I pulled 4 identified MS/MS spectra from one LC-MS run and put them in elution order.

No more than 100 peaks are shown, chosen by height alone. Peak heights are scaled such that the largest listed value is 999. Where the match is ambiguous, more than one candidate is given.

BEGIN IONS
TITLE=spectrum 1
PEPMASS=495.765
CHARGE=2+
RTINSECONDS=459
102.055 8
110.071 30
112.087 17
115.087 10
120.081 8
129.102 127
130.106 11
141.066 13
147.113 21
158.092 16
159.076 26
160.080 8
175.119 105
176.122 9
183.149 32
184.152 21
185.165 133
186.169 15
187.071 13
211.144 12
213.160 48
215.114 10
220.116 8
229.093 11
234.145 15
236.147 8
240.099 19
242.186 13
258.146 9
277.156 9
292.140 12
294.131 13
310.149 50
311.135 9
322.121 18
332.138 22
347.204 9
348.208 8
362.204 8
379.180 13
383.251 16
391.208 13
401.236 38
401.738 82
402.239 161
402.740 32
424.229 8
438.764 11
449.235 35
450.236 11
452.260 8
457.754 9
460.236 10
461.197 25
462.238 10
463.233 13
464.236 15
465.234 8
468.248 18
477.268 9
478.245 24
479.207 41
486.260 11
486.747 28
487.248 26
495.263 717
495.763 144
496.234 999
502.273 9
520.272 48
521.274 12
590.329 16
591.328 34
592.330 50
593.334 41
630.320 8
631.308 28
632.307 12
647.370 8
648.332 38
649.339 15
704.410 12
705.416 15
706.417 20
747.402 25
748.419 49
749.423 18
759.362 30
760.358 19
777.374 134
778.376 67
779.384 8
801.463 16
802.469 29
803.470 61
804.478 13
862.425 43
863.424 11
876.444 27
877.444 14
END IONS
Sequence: KDGSVETVR
P(correct): 90%
Peak labels: precursor++ (495.763), y1 (175.119), y8 (862.425), y7 (747.402), immonium R-NH3 (112.087), y1-NH3 (158.092), y4-H2O (486.260), y8 isotope (863.424), y1 isotope (176.122), immonium E (102.055)
Apparently also in the isolation window: LVEQASQSK/2 at m/z 495.27, with y1 (147.113), b2 (213.160), y2 (234.145), y3 (362.204), y4 (449.235), y5 (520.272), y6 (648.332), y7 (777.374), y8 (876.444)

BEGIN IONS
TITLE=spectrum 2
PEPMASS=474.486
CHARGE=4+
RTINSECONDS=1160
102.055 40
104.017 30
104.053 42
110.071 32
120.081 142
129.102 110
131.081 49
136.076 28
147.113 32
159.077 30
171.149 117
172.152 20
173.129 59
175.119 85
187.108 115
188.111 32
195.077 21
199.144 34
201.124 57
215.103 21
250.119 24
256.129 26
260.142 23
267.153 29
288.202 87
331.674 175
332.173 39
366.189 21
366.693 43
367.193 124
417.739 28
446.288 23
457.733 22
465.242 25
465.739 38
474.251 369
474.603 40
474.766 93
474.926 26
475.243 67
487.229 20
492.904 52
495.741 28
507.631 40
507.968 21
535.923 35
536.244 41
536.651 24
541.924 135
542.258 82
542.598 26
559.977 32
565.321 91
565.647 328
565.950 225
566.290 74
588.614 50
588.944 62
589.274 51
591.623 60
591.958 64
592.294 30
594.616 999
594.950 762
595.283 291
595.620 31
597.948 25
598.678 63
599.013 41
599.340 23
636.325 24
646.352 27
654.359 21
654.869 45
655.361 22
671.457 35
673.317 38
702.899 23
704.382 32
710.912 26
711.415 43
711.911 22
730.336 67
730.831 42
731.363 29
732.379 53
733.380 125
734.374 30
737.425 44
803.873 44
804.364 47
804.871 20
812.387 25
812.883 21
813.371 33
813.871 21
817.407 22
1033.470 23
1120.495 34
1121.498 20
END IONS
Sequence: ISAFNSRENVDEVCRR
P(correct): 99%
Peak labels: y15+++ (594.616), y15+++ isotope (594.950), y15+++ 2nd isotope (595.283), y5++ (331.674), immonium F (120.081), y13+++ (541.924), y1 (175.119), y13+++ isotope (542.258), y12-NH3++ (730.336), a2 (173.129), b2 (201.124), y12+++ (492.904), y13-NH3++ (803.873), immonium E (102.055), y5++ isotope (332.173), y15+++ 3rd isotope (595.620), y4++ (267.153), y8++ (495.741), y13++ (812.387), y13++ isotope (812.883), y8-NH3++ (487.229)

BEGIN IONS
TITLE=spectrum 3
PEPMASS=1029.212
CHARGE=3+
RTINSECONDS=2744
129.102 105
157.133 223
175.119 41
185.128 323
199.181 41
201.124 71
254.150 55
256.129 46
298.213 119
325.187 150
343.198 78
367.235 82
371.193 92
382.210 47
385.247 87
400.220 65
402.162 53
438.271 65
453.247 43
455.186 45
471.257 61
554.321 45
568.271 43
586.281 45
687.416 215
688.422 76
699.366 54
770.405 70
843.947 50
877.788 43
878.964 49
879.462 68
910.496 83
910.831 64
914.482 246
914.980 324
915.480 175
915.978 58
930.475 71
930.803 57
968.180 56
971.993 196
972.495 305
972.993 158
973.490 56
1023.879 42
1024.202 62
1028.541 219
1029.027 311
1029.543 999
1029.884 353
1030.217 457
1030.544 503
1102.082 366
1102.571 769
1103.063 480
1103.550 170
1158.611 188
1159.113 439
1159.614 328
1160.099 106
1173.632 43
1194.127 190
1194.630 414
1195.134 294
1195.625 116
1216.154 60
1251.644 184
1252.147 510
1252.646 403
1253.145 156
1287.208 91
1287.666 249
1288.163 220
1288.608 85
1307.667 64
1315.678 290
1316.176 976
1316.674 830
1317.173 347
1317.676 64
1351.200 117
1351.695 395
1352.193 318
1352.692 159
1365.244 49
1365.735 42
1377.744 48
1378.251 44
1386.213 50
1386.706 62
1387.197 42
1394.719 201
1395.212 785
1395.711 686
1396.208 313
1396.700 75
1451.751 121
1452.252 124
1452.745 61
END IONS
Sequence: ALISAGADALFIDAATGHTTRVMDVVSNLR
P(correct): 99%
Peak labels: y23++ isotope (1252.147), y21++ isotope (1159.113), y22++ isotope (1194.630), y23++ 2nd isotope (1252.646), y20++ (1102.082), y21++ 2nd isotope (1159.614), y17++ isotope (914.980), b2 (185.128), y18++ isotope (972.495), y22++ 2nd isotope (1195.134), y25++ (1315.678), y17++ (914.482), a2 (157.133), y6 (687.416), y27++ (1394.719), y18++ (971.993), y22++ (1194.127), y21++ (1158.611), y23++ (1251.644), y17++ 2nd isotope (915.480), y18++ 2nd isotope (972.993), y23++ 3rd isotope (1253.145), b3 (298.213), y26++ (1351.200), internal ADAL (371.193), b4 (385.247), b4-H2O (367.235), y6 isotope (688.422), b9 (770.405), y16++ isotope (879.462), internal VVSN (400.220), b5-H2O (438.271), y27-NH3++ isotope (1386.706), y17++ 3rd isotope (915.978), y18++ 3rd isotope (973.490), b8 (699.366), y27-NH3++ (1386.213), y16++ (878.964), y27-NH3++ 2nd isotope (1387.197), y1 (175.119)

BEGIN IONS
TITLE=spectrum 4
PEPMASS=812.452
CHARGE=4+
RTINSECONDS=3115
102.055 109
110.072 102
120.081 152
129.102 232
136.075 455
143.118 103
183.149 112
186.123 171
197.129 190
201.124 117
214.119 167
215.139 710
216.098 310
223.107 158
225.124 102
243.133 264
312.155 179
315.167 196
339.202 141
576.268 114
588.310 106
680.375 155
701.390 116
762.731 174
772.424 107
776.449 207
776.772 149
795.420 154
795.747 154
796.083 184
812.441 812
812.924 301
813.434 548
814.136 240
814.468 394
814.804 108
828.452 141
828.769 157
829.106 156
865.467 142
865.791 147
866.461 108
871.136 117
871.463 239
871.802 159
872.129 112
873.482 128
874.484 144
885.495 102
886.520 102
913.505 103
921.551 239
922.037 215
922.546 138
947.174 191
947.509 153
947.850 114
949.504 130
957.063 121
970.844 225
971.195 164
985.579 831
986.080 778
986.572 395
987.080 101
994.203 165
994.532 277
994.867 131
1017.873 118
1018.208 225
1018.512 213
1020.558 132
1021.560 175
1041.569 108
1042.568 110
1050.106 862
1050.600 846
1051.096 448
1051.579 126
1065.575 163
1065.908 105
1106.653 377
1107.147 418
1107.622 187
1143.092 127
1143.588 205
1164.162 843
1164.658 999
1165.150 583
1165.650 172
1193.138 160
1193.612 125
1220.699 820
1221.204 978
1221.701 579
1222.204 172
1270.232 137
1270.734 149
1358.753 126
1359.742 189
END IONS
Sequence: ELSYTNVLDIEGAAELITQFRRPTVGILK
P(correct): 90%
Peak labels: y21++ isotope (1164.658), y22++ isotope (1221.204), y19++ (1050.106), y19++ isotope (1050.600), y21++ (1164.162), y18++ (985.579), y22++ (1220.699), y18++ isotope (986.080), a2 (215.139), y21++ 2nd isotope (1165.150), y22++ 2nd isotope (1221.701), immonium Y (136.075), y19++ 2nd isotope (1051.096), y20++ isotope (1107.147), y22+++ isotope (814.468), y20++ (1106.653), internal TN (216.098), b2 (243.133), y22+++ (814.136), y16++ (921.551), y1-H2O (129.102), y21+++ (776.449), internal TNV (315.167), b3-H2O (312.155), y22++ 3rd isotope (1222.204), y21++ 3rd isotope (1165.650), internal NV-CO (186.123), internal NV (214.119), immonium F (120.081), y23++ isotope (1270.734), y23++ (1270.232), y17++ (957.063), internal LS (201.124), b5-H2O (576.268), a1 (102.055), y22+++ 2nd isotope (814.804), b2-H2O (225.124)

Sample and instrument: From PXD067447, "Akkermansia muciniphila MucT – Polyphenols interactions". The sample material stems from Akkermansia muciniphila ATCC BAA-835. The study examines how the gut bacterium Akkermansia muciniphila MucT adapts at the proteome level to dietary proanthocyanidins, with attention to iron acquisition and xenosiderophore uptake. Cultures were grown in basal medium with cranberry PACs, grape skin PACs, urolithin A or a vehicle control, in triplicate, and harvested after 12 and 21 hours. Proteins were digested with trypsin. Instrument: Orbitrap Exploris 480, HCD.